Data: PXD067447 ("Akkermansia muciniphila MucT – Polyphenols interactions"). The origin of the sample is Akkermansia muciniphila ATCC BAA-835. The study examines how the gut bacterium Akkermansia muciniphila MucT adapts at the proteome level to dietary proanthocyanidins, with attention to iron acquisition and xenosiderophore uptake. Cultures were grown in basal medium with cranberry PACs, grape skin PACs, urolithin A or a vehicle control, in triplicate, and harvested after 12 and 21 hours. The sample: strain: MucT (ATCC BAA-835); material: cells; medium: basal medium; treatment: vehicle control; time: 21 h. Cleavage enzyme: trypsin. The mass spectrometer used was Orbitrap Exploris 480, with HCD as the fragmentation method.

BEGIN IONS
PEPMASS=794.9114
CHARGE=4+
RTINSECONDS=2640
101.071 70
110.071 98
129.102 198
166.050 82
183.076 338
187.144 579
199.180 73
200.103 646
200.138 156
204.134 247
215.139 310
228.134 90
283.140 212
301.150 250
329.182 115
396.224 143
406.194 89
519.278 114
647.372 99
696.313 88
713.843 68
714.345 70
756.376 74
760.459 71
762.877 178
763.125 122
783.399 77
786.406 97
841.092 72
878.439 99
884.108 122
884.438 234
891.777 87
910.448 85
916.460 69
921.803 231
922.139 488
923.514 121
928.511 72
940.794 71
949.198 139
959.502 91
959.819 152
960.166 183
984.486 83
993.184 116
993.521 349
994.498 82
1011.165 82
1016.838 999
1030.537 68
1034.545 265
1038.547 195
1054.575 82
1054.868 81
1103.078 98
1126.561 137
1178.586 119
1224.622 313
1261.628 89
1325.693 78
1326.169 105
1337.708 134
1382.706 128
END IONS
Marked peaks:
y2+ +GK 204.134
y4+ +SD 406.194
y5+ +L 519.278
y6+ +K 647.372
y7+ +L 760.459
y8+ +Y 923.514
y9+ +D 1038.547
y10+ +W 1224.622
y11+ +L 1337.708
y15++ 928.511
y17++ +PD 1034.545
y18++ +H 1103.078
y21+++ +NCV 841.092
y22+++ +E 884.108
y23+++ +I 921.803
y24+++ +I 959.502
y25+++ +T 993.184
b2+ +AQ 200.103
b3+ +T 301.150
y1-H2O+ 129.102
b2-NH3+ 183.076
b3-H2O+ 283.140
b4-H2O+ 396.224
imm Q 101.071
imm H 110.071
y22+++ isotope 884.438
y23+++ isotope 922.139
y25+++ isotope 993.521
Peptide: AQTIIENCVHPDYKNILWDYLKLSDGK
ID confidence: near certain
PTMs: none; Molecular formula: C144H222N36O43S; Mass error: +4.8 ppm; Measured neutral mass: 3175.616 Da; Stretches of unproven order: A1-Q2, N7-V9, P11-D12, Y13-I16, S24-D25, G26-K27